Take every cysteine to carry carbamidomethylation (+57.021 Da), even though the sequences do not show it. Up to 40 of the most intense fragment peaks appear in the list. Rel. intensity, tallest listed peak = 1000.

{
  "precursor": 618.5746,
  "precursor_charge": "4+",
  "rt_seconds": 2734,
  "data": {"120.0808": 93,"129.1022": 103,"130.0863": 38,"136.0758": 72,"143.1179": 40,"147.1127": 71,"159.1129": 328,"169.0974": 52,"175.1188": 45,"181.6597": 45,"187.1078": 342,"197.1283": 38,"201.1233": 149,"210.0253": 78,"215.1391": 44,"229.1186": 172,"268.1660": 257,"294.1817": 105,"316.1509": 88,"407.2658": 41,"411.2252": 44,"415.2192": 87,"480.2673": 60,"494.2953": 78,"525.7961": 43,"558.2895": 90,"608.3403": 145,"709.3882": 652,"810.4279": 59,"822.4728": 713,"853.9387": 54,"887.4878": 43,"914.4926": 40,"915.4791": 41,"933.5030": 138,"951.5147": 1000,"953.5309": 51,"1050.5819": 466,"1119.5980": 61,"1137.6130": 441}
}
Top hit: VGNFPASAVTLADLGGSPVTHPAHR, 0.60
Precursor neutral mass: 2470.269 Da
Identified fragments: y1 (175.1188), y4 (480.2673), y8 (914.4926), y11^2 (558.2895), a2 (129.1022), F immonium (120.0808)
Probably co-isolated: VSVELTNSLFK/2 at m/z 618.85, with y1 (147.1127), b2 (187.1078), y2 (294.1817), y3 (407.2658), b4 (415.2192), y4 (494.2953), y5 (608.3403), y6 (709.3882), y7 (822.4728), y8 (951.5147), y9 (1050.5819), y10 (1137.6130)

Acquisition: The sample material stems from Mus musculus. Sample conditions: material: keratinocytes; genotype: Cre-inducible TurboID-MAP3K1 transgenic. Protease: trypsin. Spectra from Orbitrap Eclipse, fragmentation method HCD.